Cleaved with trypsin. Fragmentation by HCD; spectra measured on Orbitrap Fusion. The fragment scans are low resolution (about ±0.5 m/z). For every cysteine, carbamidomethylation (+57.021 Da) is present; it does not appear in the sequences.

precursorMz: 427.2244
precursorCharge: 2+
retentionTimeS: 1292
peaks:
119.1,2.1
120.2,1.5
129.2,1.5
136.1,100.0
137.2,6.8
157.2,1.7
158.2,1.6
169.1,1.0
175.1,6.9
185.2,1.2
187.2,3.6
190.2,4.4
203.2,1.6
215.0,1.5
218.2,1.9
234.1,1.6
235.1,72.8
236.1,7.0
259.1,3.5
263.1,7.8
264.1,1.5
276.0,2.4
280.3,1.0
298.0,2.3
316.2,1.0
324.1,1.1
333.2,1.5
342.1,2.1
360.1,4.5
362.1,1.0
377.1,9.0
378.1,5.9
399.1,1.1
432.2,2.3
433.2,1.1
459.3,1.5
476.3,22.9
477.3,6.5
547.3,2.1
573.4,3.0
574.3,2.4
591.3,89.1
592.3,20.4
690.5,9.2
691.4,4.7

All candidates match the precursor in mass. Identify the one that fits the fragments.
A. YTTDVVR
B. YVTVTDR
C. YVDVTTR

Result: C, YVDVTTR.

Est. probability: 0.99
Fragment annotation: 175.1 y1, 276.0 y2, 377.1 y3, 476.3 y4, 591.3 y5, 690.5 y6, 263.1 b2, 259.1 y2-NH3, 573.4 y5-H2O, 235.1 a2, 592.3 y5 13C, 691.4 y6 13C